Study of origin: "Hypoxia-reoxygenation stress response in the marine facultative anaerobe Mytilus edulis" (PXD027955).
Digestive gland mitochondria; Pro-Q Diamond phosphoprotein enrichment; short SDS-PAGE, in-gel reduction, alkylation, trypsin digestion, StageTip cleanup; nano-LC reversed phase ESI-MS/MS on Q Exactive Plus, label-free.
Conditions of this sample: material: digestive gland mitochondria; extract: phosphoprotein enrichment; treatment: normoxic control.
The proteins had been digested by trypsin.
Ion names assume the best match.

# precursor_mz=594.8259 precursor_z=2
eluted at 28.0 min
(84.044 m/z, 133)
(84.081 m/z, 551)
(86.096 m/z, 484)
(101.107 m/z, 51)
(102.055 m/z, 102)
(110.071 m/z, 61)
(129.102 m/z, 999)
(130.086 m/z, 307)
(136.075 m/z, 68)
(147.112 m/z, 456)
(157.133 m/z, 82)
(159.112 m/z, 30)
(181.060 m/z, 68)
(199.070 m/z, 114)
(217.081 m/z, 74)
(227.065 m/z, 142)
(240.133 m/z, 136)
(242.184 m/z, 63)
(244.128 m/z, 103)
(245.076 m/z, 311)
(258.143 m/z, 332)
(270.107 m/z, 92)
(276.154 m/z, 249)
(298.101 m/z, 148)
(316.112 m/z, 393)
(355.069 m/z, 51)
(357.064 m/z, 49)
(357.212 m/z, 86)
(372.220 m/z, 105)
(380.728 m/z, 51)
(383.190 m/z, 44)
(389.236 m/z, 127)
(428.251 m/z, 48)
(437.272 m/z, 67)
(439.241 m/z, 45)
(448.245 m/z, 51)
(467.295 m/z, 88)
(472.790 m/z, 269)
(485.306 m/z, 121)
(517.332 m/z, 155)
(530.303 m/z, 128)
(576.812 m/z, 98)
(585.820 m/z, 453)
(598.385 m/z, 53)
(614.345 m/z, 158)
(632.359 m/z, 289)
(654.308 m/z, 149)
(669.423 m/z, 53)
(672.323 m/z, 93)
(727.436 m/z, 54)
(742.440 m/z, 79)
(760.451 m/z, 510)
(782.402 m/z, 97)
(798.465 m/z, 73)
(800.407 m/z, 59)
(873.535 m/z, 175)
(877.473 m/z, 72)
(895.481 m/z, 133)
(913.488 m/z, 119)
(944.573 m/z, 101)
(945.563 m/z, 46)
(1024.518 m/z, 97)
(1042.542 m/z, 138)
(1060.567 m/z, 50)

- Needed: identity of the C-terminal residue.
  K (lysine).

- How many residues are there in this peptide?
  Residues: 10.

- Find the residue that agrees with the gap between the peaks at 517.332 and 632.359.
  Observed difference: 115.027. Matching residue: aspartate (D). Residue mass: 115.027.

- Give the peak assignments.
  147.112 [y1 +K], 276.154 [y2 +E], 389.236 [y3 +I], 517.332 [y4 +K], 632.359 [y5 +D], 760.451 [y6 +K], 380.728 [y6^2], 873.535 [y7 +L], 437.272 [y7^2], 944.573 [y8 +A], 472.790 [y8^2], 530.303 [y9^2 +D], 245.076 [b2 +ED], 316.112 [b3 +A], 672.323 [b6 +LKD], 800.407 [b7 +K], 913.488 [b8 +I], 1042.542 [b9 +E], 129.102 [y1-18], 130.086 [y1-17], 258.143 [y2-18], 614.345 [y5-18], 742.440 [y6-18], 227.065 [b2-18], 298.101 [b3-18], 654.308 [b6-18], 782.402 [b7-18], 895.481 [b8-18], 448.245 [b8-18^2], 1024.518 [b9-18], 102.055 [a1], 217.081 [a2], 585.820 [prec-18^2], 242.184 [internal-LK], 244.128 [internal-KD], 357.212 [internal-LKD], 372.220 [internal-KDK], 428.251 [internal-DALK], 485.306 [internal-LKDK], 84.044 [imm E-18], 84.081 [imm K-17], 86.096 [imm L/I], 101.107 [imm K]

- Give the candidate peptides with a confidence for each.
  {"EDALKDKIEK": 0.99}

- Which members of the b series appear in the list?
  b2, b3, b6, b7, b8 and b9.